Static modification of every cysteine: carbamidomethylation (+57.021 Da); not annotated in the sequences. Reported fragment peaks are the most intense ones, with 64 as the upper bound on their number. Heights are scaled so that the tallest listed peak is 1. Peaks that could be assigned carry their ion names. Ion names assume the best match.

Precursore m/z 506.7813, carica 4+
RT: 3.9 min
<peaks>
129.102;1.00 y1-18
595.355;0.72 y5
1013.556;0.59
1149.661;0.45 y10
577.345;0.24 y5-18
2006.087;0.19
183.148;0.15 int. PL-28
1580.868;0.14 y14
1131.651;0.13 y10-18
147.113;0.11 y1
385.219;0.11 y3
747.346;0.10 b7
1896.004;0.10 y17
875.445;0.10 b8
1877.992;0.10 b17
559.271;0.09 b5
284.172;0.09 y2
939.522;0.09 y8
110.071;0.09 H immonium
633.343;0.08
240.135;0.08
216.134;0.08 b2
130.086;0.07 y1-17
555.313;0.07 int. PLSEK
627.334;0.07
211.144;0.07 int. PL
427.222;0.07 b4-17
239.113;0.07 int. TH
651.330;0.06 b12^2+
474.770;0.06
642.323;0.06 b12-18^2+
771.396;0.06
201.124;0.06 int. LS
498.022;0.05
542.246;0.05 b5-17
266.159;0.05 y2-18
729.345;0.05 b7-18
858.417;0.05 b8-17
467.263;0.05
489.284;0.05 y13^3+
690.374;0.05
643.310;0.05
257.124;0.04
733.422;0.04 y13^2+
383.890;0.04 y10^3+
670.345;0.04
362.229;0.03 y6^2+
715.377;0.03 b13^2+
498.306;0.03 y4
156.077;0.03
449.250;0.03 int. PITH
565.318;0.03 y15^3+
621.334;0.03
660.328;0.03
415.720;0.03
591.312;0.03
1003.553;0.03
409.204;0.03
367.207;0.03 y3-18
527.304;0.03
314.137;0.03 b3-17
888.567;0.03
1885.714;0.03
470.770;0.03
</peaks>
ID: KSDLDTSKPLSEKPITHK
ID confidence: high
Could also be: -
Precursor error: +0.6 ppm
Share of listed intensity explained: 74%
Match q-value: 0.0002
Measured neutral mass: 2023.096 Da
Residues whose order the peaks leave open: T6-S7, P9-L10, S11-E12

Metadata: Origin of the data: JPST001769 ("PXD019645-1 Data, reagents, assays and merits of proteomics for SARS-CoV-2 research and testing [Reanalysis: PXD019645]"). The proteins were cleaved with trypsin. Spectra were acquired on Orbitrap Fusion Lumos.